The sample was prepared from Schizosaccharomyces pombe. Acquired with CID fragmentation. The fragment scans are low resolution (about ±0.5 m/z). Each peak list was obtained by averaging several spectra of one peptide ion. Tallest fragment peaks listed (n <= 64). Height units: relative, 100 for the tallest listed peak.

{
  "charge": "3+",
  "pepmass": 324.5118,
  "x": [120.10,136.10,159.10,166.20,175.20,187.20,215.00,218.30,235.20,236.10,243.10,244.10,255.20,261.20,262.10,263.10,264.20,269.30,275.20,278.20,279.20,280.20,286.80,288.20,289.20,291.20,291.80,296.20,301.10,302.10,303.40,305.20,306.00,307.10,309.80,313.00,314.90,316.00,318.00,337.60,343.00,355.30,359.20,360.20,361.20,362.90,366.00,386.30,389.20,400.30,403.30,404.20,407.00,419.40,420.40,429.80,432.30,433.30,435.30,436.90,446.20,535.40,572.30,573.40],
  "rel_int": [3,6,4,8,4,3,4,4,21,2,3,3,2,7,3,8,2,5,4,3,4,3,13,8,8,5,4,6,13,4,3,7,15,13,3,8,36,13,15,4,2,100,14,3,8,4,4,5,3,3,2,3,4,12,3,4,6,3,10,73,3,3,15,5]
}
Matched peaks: 120.10: imm F; 136.10: imm Y; 175.20: y1; 235.20: a2; 263.10: b2; 286.80: y4^2; 288.20: y2; 355.30: y5^2; 400.30: b3; 435.30: y3; 436.90: y6^2; 572.30: y4; 573.40: y4 13C
Call: VYHHFLR (99%)
Formula: C47H66N14O9; Backbone bonds with an ion: 6 of 6; Source protein: General negative regulator of transcription subunit 1 (not1, P87112); Organism: Schizosaccharomyces pombe; Order taken from the database: none